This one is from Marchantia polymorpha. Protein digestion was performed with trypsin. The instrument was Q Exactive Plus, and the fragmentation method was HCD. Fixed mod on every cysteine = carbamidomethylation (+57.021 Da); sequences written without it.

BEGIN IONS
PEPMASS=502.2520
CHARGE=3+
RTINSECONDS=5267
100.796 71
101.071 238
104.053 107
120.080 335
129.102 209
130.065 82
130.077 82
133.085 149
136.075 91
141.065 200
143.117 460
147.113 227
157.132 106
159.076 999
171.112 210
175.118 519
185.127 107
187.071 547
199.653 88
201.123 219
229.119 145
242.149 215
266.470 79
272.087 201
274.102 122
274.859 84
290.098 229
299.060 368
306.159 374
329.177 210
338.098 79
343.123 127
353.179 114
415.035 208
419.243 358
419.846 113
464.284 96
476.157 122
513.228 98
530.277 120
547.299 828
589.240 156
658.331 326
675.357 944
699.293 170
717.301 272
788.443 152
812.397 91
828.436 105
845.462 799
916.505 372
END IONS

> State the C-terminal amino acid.
That is arginine (R).

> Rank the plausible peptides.
DASSDLAGLQQLMR
Assignment confidence: very strong, 99%

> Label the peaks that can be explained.
101.071 (immonium Q) | 104.053 (immonium M) | 143.117 (int GL-CO) | 157.132 (int LA-CO) | 159.076 (a2) | 171.112 (int GL) | 175.118 (y1) | 185.127 (int LA) | 187.071 (b2) | 201.123 (int DL-CO) | 229.119 (int DL) | 242.149 (int LQ) | 272.087 (int SSD-H2O) | 274.102 (b3) | 290.098 (int SSD) | 306.159 (y2) | 343.123 (b4-H2O) | 419.243 (y3) | 476.157 (b5) | 530.277 (y4-NH3) | 547.299 (y4) | 589.240 (b6) | 658.331 (y5-NH3) | 675.357 (y5) | 699.293 (b8-H2O) | 717.301 (b8) | 788.443 (y6) | 828.436 (y7-NH3) | 845.462 (y7) | 916.505 (y8)

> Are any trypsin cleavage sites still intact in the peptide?
The peptide contains none.

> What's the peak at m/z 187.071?
At m/z 187.071 the ion is b2, which denotes the first 2 residues (DA), charge 1+.

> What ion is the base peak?
The peak at m/z 159.076 is a2: the first 2 residues (DA), charge 1+, minus CO.